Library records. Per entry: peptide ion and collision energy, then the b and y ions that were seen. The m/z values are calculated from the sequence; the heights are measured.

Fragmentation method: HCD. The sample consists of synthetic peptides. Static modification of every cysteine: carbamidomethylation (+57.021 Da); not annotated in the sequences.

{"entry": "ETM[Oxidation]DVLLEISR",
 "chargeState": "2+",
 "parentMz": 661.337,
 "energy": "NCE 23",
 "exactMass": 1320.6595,
 "peakList": [[175.119,4,"y1+"],[231.098,4,"b2+"],[262.151,25,"y2+"],[375.235,26,"y3+"],[378.133,3,"b3+"],[493.160,5,"b4+"],[504.278,55,"y4+"],[546.292,15,"y9++"],[592.228,14,"b5+"],[596.816,8,"y10++"],[617.362,65,"y5+"],[705.312,8,"b6+"],[730.446,100,"y6+"],[818.396,4,"b7+"],[829.514,10,"y7+"],[944.541,17,"y8+"],[947.439,2,"b8+"],[1060.523,1,"b9+"],[1091.577,6,"y9+"]]}

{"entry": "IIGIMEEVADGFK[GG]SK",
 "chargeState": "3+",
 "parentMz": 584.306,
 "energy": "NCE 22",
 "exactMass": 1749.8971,
 "peakList": [[227.175,19,"b2+"],[234.145,3,"y2+"],[284.197,2,"b3+"],[340.690,1,"y5++"],[397.281,2,"b4+"],[398.203,2,"y6++"],[433.722,4,"y7++"],[476.283,4,"y3+"],[483.256,1,"y8++"],[528.321,1,"b5+"],[612.299,2,"y10++"],[623.351,3,"y4+"],[657.364,1,"b6+"],[677.819,11,"y11++"],[680.373,7,"y5+"],[734.361,3,"y12++"],[762.872,100,"y13++"],[786.407,8,"b7+"],[795.400,12,"y6+"],[819.414,14,"y14++"],[866.437,11,"y7+"],[885.475,4,"b8+"],[965.505,3,"y8+"],[1094.548,2,"y9+"]]}

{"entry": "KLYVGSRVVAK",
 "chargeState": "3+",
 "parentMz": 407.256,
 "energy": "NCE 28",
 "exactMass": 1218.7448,
 "peakList": [[147.113,51,"y1+"],[218.150,30,"y2+"],[242.186,13,"b2+"],[317.218,4,"y3+"],[358.724,15,"y7++"],[402.740,6,"b7++"],[405.250,4,"b3+"],[408.259,36,"y8++"],[452.274,9,"b8++"],[489.790,100,"y9++"],[501.808,13,"b9++"],[537.327,13,"b10++"],[546.332,79,"y10++"],[716.441,38,"y7+"],[804.473,4,"b7+"],[815.510,30,"y8+"],[978.573,4,"y9+"]]}